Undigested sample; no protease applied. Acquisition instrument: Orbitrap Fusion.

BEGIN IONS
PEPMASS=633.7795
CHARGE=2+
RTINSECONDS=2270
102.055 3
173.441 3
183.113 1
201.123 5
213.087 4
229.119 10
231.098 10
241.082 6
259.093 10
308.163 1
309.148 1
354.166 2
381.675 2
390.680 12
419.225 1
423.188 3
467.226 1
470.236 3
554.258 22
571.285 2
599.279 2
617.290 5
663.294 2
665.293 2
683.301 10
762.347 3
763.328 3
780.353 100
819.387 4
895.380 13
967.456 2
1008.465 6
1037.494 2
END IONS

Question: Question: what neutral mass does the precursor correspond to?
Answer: Evaluating 2 × (m/z − 1.00728) gives 1265.544 Da.

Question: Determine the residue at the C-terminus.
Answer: Tyrosine, i.e. Y.

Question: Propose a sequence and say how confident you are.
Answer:
* EELDPESREY (0.99)

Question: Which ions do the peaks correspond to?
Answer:
- a1, 102.055
- LD-CO internal, 201.123
- DP internal, 213.087
- LD internal, 229.119
- a2, 231.098
- b2-H2O, 241.082
- b2, 259.093
- b3-H2O, 354.166
- y6-H2O++, 381.675
- y6++, 390.680
- y3, 467.226
- PESR internal, 470.236
- y4, 554.258
- PESRE internal, 599.279
- y5-H2O, 665.293
- y5, 683.301
- y6-H2O, 762.347
- y6-NH3, 763.328
- y6, 780.353
- y7, 895.380
- y8, 1008.465

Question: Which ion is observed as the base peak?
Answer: Assignment for m/z 780.353: y6, i.e. the last 6 residues (PESREY), charge 1+.